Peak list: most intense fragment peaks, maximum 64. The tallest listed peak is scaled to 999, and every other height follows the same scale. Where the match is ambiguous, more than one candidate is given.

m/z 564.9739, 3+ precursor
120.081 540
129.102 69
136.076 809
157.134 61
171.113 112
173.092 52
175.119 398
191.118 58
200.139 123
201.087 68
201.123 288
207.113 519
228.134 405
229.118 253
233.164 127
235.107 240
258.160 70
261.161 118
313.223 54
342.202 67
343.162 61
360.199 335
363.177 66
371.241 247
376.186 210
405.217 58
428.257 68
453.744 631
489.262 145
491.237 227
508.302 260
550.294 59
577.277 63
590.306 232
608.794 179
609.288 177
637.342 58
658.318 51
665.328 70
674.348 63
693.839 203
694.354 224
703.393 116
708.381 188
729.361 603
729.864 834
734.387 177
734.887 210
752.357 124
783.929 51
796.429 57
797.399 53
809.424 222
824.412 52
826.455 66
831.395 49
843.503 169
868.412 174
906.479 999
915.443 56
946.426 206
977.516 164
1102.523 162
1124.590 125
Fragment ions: y1 at 175.119 | y3 at 371.241 | y4 at 508.302 | y5 at 637.342 | y6 at 708.381 | y7 at 809.424 | y7^2 at 405.217 | y8 at 906.479 | y8^2 at 453.744 | y9 at 977.516 | y9^2 at 489.262 | y10 at 1124.590 | b3 at 228.134 | a3 at 200.139 | internal ILD at 342.202 | internal DIF at 376.186 | imm F at 120.081
Likeliest peptide: GGILDIFAPTAEHPVR - confident
Calculated monoisotopic mass: 1691.8995 Da; Share of listed intensity explained: 37%; Backbone bonds with an ion: 10 of 15; From protein: Transcription-repair-coupling factor (mfd, P9WMQ5); Residues: 192-207; Precursor neutral mass: 1691.900 Da

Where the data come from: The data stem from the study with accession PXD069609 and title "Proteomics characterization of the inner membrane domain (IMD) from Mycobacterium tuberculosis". Biological source: Mycobacterium tuberculosis TBR27. Sample details: material: inner membrane domain fraction; medium: Middlebrook 7H9 with OADC. The protease used was trypsin. Instrument used: Q Exactive.